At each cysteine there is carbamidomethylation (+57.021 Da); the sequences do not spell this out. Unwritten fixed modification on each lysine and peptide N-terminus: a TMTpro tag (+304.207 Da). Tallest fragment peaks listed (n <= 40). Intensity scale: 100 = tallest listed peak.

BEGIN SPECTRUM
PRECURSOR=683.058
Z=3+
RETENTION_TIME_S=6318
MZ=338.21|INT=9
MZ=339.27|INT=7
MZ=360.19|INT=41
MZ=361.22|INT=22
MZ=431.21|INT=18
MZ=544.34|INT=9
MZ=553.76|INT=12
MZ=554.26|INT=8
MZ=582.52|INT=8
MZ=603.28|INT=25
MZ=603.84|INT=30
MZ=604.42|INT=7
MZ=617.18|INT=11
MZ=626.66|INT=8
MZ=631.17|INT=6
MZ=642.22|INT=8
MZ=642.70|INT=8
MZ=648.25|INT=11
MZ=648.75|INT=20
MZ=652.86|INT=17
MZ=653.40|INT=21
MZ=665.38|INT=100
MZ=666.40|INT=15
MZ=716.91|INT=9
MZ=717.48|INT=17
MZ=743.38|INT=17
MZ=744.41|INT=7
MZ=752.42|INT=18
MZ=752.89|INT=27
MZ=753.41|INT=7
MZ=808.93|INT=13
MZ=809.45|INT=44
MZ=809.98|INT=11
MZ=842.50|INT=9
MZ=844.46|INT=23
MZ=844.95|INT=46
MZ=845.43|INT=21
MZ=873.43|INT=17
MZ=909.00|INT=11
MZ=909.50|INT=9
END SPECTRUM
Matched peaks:
360.19,y4
431.21,y5
544.34,y6
743.38,y9
842.50,y10
603.84,b9++
652.86,b10++
716.91,b12++
752.89,b13++
809.45,b14++
844.95,b15++
873.43,b16++
909.00,b17++
744.41,y9 iso1
Proposed sequence: QAGVFADLVVGAALAGAGR [0.90]
Elemental formula: C85[13C]7H152N24[15N]2O26
Intensity explained: 41%
Cleavages seen: 8 of 18
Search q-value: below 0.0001
Source protein: site-specific DNA-methyltransferase (adenine-specific) (KY5_6035, A0A291QHY2)
Organism: Streptomyces formicae
Precursor neutral mass: 2046.152 Da
Residues the ladder does not order: Q1-V9, G11-A12, G18-R19

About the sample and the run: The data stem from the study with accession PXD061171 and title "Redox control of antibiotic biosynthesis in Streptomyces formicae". Taxonomy: Streptomyces formicae. The study examines how the formicamycin biosynthetic gene cluster in Streptomyces formicae is regulated by its pathway-specific regulators, including the redox-sensitive MarR-family repressor ForJ. Whole-cell proteomics compared wild type with a forJ deletion mutant grown on solid medium, using TMT16plex multiplexing with high-pH reversed-phase fractionation. Experimental condition: material: whole-cell biomass; medium: SFM agar; time: 5 days growth. For digestion, trypsin was used. The mass spectrometer used was Orbitrap Eclipse, with CID as the fragmentation method. Expect fragment mass errors of up to 0.5 m/z.